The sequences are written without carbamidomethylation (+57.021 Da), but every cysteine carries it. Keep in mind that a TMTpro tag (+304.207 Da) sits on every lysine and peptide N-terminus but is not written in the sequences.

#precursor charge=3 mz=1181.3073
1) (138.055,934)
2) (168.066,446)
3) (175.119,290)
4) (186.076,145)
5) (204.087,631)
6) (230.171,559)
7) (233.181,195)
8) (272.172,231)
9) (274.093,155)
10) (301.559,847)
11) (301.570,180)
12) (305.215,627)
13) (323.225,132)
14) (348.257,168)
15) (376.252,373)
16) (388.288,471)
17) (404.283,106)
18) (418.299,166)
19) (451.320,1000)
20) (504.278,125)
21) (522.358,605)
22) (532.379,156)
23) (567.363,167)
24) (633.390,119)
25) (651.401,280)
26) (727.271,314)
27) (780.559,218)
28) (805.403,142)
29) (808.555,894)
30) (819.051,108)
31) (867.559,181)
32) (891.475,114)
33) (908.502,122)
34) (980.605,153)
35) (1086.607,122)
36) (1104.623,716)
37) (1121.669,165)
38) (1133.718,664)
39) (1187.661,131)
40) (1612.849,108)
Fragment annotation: 451.320 (y1), 522.358 (y2), 651.401 (y3), 908.502 (y5), 1104.623 (y7), 376.252 (b1), 808.555 (b2), 1133.718 (b5), 567.363 (b5 2+), 633.390 (y3-H2O), 891.475 (y5-NH3), 1086.607 (y7-H2O), 1187.661 (y8-H3PO4), 1612.849 (y12-H3PO4), 867.559 (b8-H3PO4 2+), 980.605 (b10-H3PO4 2+), 348.257 (a1), 780.559 (a2), 532.379 (VK internal), 305.215 (tag ion)
Rank 1: AKPLDVKS[Phospho]PEAQT[Phospho]PVQEEAK (99%)
Formula: C126[13C]28H259N29[15N]8O51P2 | Calculated mass: 3540.8988 Da | Error: +0.4 ppm | Intensity explained: 52% | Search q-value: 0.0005 | Protein: Neurofilament heavy polypeptide (Nefh, P19246) | Residues: 827-846 | Taxon: Mus musculus | Precursor neutral mass: 3540.900 Da | Stretches of unproven order: P3-D5, V6-T13, P14-V15, Q16-E17

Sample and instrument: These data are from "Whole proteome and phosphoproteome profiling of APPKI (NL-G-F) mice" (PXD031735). In terms of species, the sample is from Mus musculus. The sample: material: brain. The protein sample was treated with trypsin for digestion. The fragmentation method was HCD, and the measurements were made on Q Exactive HF.